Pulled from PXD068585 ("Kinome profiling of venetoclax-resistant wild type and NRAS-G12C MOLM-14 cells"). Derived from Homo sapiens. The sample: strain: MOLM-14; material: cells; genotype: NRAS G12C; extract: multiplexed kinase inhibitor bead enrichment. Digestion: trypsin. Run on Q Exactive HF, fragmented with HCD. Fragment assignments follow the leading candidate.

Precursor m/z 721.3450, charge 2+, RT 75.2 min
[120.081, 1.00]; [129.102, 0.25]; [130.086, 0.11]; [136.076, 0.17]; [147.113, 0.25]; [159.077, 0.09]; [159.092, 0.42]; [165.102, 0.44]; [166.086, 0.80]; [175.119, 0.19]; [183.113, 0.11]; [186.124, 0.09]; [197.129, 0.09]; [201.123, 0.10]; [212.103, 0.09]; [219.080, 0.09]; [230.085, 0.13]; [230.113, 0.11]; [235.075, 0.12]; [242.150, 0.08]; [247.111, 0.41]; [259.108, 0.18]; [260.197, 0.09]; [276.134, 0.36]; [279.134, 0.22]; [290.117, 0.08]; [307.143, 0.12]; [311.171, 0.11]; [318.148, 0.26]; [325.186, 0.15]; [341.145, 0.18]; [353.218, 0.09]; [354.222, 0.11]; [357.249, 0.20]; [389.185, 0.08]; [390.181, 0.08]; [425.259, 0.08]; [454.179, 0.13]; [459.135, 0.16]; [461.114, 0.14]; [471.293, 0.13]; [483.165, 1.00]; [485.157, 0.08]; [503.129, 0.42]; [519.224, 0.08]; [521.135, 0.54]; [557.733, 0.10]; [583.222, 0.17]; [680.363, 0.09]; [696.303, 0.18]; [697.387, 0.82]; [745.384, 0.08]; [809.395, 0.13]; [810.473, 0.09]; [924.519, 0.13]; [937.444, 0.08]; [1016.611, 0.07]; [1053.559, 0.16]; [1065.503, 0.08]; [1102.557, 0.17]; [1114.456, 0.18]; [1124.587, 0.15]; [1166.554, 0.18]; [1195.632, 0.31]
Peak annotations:
  147.113 y1 +K
  307.143 y2 +C[Carbamidomethyl]
  454.179 y3 +M[Oxidation]
  583.222 y4 +E
  696.303 y5 +L
  809.395 y6 +L
  937.444 y7 +Q
  1065.503 y8 +Q
  1166.554 y9 +T
  276.134 b2 +FQ
  129.102 y1-H2O
  130.086 y1-NH3
  290.117 y2-NH3
  390.181 y3-CH4SO
  519.224 y4-CH4SO
  1102.557 y9-CH4SO
  259.108 b2-NH3
  120.081 immonium F
Sequences that fit:
- FQTQQLLEM[Oxidation]C[Carbamidomethyl]K: 0.99
PTMs: oxidation on M9 and carbamidomethylation on C10
Precursor error: +0.9 ppm
Bonds covered: 9 of 10
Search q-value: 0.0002
Organism: Homo sapiens
Precursor neutral mass: 1440.675 Da
Looks chimeric with: VM[Oxidation]AAENIPENPLK (2+), giving b2 247.111, y2 260.197, b3 318.148, y3 357.249, b4 389.185, y4 471.293, y6 697.387, y7 810.473, y8 924.519, y9 1053.559, y10 1124.587, y11 1195.632